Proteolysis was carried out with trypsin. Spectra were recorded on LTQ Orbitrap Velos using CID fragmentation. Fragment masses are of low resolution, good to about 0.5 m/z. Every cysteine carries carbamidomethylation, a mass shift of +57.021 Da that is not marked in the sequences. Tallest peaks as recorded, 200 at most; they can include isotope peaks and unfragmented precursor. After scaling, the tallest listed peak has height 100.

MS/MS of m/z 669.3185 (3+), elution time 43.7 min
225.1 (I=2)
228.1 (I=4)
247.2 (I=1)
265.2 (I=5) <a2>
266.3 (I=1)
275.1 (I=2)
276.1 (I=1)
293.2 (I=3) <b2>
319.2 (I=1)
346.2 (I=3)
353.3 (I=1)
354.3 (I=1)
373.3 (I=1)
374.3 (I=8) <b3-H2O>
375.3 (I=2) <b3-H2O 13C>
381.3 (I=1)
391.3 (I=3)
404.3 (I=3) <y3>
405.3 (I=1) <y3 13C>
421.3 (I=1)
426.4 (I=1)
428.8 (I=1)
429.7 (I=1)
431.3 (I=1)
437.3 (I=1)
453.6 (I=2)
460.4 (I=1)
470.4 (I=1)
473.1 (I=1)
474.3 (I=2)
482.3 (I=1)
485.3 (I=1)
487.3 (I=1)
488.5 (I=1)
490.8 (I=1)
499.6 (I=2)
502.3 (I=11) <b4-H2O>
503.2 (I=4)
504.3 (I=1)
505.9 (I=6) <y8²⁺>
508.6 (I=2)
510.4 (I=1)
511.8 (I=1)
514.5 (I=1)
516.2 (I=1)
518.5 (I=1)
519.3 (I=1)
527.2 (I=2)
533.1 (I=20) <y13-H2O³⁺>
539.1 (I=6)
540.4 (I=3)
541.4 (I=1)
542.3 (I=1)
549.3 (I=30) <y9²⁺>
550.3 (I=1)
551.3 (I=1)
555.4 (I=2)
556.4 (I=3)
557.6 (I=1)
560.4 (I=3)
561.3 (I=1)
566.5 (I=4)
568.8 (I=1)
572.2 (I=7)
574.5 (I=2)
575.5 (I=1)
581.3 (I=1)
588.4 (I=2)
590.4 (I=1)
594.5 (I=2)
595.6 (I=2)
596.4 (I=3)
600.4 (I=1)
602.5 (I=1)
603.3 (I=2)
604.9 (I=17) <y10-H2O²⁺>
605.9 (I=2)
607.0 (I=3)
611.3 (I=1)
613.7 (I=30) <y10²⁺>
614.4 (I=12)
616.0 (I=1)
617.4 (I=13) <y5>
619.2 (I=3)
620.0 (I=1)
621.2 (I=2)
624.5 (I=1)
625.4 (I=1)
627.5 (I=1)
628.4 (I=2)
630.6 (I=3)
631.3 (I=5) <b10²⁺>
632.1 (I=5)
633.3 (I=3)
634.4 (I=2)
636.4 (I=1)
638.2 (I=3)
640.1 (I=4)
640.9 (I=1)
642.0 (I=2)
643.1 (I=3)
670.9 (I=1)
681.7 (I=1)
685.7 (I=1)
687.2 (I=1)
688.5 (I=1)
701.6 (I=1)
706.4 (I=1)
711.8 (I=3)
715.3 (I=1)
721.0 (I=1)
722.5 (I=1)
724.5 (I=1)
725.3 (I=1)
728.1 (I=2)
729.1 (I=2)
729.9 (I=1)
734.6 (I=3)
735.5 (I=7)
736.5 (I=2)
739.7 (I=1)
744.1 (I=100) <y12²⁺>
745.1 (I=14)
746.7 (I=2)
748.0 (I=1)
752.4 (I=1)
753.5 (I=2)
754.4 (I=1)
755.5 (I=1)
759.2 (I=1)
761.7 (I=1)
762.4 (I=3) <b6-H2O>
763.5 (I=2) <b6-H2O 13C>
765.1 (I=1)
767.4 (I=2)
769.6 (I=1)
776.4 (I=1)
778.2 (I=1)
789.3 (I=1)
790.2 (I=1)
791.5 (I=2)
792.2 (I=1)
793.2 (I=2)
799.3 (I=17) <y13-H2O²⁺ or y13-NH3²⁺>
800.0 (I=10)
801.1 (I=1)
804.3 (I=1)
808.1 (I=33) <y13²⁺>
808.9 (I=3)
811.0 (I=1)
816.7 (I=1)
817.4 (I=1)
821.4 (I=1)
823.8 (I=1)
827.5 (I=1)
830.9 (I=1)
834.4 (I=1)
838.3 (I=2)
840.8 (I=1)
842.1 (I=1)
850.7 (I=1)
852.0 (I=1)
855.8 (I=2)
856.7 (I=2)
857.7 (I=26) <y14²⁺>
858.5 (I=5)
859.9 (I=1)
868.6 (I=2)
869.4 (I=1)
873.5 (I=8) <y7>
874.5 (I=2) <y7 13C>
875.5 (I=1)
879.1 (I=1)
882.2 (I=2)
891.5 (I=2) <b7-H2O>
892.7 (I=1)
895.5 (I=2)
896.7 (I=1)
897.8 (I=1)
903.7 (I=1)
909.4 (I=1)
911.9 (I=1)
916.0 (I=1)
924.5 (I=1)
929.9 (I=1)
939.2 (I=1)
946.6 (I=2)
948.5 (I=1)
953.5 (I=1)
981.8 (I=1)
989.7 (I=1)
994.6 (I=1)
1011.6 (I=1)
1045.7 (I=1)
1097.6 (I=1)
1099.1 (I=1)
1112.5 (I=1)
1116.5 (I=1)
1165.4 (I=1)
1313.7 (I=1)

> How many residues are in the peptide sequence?
A total of 16 residues.

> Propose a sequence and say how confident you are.
EYVQFLESHQQNVNDR (confident)

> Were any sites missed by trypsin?
There are none.

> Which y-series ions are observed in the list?
y3, y5, y7, y8, y9, y10, y12, y13 and y14.

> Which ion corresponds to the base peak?
At m/z 744.1: y12²⁺, corresponding to the last 12 residues (FLESHQQNVNDR), charge 2+.

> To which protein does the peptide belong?
SSD domain-containing protein (A0A8D0Z467), residues 673 to 688; number of other genes with the same peptide: 1.